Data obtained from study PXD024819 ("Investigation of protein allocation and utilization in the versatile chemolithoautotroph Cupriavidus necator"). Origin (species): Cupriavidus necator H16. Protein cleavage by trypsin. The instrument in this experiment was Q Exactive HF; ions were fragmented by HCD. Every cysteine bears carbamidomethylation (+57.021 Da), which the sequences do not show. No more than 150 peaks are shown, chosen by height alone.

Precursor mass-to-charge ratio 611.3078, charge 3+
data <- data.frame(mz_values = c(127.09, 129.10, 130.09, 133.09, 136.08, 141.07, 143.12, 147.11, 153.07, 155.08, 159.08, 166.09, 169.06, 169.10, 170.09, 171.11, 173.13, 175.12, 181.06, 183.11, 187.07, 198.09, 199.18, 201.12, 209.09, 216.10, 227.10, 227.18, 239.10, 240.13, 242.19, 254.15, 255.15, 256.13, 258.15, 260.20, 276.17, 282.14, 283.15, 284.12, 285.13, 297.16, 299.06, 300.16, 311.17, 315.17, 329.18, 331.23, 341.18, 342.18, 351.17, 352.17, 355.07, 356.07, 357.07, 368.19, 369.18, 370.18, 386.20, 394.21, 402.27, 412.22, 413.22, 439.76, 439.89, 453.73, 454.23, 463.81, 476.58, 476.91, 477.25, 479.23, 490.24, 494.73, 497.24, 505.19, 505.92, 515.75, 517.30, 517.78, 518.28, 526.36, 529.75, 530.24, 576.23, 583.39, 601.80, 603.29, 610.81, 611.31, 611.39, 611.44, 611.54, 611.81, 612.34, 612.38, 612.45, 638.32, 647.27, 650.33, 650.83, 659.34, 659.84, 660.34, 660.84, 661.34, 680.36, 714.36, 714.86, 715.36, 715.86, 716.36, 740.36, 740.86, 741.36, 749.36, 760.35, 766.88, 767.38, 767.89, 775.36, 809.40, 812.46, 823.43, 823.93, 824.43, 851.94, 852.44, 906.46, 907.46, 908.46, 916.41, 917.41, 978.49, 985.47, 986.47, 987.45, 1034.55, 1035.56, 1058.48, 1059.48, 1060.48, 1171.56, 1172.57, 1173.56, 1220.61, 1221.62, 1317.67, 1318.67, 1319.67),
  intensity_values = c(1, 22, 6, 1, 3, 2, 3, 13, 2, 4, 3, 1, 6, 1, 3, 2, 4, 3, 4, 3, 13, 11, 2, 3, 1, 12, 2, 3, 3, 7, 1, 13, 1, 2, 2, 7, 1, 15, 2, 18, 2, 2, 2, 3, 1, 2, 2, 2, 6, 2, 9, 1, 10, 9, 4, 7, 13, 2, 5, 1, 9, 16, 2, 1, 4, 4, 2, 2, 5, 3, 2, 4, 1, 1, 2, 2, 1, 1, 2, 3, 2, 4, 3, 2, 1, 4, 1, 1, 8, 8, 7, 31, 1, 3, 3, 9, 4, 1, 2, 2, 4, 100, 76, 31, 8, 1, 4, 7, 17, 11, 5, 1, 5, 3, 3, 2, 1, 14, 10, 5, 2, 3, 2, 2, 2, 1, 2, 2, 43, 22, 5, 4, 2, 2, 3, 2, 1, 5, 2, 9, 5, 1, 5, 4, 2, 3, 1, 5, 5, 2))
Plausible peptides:
  EGLSQPGEKPEYDAALK [99%]
PTMs: none; Formula: C80H126N20O29; Mass error: +0.9 ppm; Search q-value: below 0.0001; Protein's organism: Cupriavidus necator; Precursor neutral mass: 1830.902 Da
Matched peaks: 659.34 y12++, 659.84 y12++ 13C, 906.46 y8+, 660.34 y12++ 13C2, 907.46 y8+ 13C, 129.10 y1-H2O+, 284.12 int PGE, 714.86 y13-NH3++, 412.22 int PGEK, 282.14 b3-H2O+, 766.88 y14++, 147.11 y1+, 187.07 b2+, 369.18 b4-H2O+, 216.10 int SQ, 715.36 y13-NH3++ 13C, 198.09 int SQ-H2O, 767.38 y14++ 13C, 402.27 y4+, 660.84 y12++ 13C3, 260.20 y2+, 240.13 int EK-H2O, 714.36 y13-H2O++, 130.09 y1-NH3+, 169.06 b2-H2O+, 908.46 y8+ 13C2, 715.86 y13-NH3++ 13C2, 767.89 y14++ 13C2, 1317.67 y12+, 386.20 int GLSQ, 1034.55 y9+, 1318.67 y12+ 13C, 680.36 y6+, 155.08 int PG, 173.13 int LS-CO, 453.73 y8++, 136.08 imm. Y, 300.16 b3+, 143.12 int GL-CO, 201.12 int LS, 183.11 int LS-H2O, 517.78 y9++, 159.08 a2+, 1220.61 y11+, 809.40 y7+, 823.93 y15++ 13C, 518.28 y9++ 13C, 258.15 int EK, 171.11 int GL, 823.43 y15++, 851.94 y16++, 413.22 int PGEK 13C, 647.27 int PEYDAA, 852.44 y16++ 13C, 227.10 int PE, 283.15 b3-H2O+ 13C, 1035.56 y9+ 13C, 370.18 b4-H2O+ 13C, 497.24 b5-H2O+, 331.23 y3+, 315.17 int GEK, 285.13 int PGE 13C, 297.16 int GEK-H2O, 329.18 int LSQ, 505.19 int PEYD, 517.30 y5+, 454.23 y8++ 13C, 1319.67 y12+ 13C2, 650.33 y12-H2O++, 824.43 y15++ 13C2, 127.09 int PG-CO, 209.09 int PE-H2O, 601.80 y11-H2O++, 1221.62 y11+ 13C, 242.19 y2-H2O+, 311.17 int LSQ-H2O, 638.32 int PGEKPE, 716.36 y13-NH3++ 13C3, 576.23 int PEYDA